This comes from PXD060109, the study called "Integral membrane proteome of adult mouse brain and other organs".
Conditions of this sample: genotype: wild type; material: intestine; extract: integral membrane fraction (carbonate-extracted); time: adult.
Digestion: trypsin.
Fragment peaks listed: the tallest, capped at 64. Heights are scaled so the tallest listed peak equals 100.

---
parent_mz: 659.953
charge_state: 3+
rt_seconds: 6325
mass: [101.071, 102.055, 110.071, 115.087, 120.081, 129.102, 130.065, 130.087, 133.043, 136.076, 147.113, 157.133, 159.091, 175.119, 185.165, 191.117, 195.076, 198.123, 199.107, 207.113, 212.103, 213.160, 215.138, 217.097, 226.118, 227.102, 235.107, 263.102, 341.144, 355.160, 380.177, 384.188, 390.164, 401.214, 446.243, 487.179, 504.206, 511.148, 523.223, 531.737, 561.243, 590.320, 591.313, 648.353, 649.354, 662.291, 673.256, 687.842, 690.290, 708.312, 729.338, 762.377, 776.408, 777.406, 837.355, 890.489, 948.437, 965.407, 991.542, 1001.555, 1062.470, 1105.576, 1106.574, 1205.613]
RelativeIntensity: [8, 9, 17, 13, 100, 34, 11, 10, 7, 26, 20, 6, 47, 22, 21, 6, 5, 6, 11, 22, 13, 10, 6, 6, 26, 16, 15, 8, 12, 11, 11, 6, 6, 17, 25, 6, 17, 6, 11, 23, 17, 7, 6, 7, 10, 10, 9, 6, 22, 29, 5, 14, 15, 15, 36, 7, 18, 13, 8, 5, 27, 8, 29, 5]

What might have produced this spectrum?
NPEYWPEPQEFC[+57.0215]PER - 0.99

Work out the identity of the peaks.
imm F = 120.081; imm W = 159.091; y6 = 837.355; y5 = 708.312; y8 = 1062.470; imm Y = 136.076; internal PQ = 226.118; y8 2+ = 531.737; b5 = 690.290; y1 = 175.119; b4 = 504.206; y4 = 561.243; y3 = 401.214; internal PE = 227.102; y7 = 965.407; b2 = 212.103; b3 = 341.144; y8-NH3 2+ = 523.223; internal PE-CO = 199.107; internal EPQ = 355.160; a5 = 662.291; b5-NH3 = 673.256; imm E = 102.055; imm Q = 101.071; imm C(cam) = 133.043; b4-NH3 = 487.179; y3-NH3 = 384.188; internal PEY = 390.164; internal PQ-CO = 198.123; b2-NH3 = 195.076

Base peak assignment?
What appears at m/z 120.081 is imm F, namely the immonium ion of phenylalanine.

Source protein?
Cytochrome P450 3A25 (Cyp3a25, O09158), residues 404 to 418.

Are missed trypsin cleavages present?
There are none.

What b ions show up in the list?
b2, b3, b4 and b5.